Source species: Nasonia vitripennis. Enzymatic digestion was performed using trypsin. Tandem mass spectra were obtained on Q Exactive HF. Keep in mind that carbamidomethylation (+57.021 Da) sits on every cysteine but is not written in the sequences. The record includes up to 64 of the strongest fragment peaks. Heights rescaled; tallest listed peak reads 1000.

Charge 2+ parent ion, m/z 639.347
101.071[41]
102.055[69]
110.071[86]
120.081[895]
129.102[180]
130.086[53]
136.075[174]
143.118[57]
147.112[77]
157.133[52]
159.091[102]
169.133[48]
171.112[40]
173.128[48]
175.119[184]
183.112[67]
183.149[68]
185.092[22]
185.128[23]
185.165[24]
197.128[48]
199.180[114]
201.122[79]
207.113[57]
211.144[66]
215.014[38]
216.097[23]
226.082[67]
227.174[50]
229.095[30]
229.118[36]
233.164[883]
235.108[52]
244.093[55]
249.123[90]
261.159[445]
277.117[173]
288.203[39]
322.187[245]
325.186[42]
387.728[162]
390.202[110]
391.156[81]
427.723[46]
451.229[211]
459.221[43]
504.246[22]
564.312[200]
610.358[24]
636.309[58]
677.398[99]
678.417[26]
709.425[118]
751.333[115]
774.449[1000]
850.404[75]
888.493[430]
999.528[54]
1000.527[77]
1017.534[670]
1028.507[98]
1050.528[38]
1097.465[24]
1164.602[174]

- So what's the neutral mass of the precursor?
  Mass (neutral) 1276.679 Da, computed as (m/z − 1.00728) × 2.

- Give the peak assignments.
  102.06 imm(E)
120.08 imm(F)
175.12 y1
183.15 int PL-CO
199.18 int LI-CO
211.14 int PL
216.10 int EN-CO
226.08 int EN-H2O
227.17 int LI
233.16 a2
244.09 int EN
249.12 int FE-CO
261.16 b2
277.12 int FE
322.19 y2
325.19 int NPL
387.73 y6 2+
390.20 b3
451.23 y3
504.25 b4
564.31 y4
677.40 y5
774.45 y6
888.49 y7
999.53 y8-H2O
1017.53 y8
1164.60 y9

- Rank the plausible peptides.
  IFENPLIEFR
Est. probability: 99%
Other possibilities: none in contention
Probable second peptide in the scan: KGPVDLVLSCVDNFEAR/3 at m/z 640.33, with b6 610.36, y5 636.31, b7 709.43, y6 751.33, y7 850.40, y9 1097.47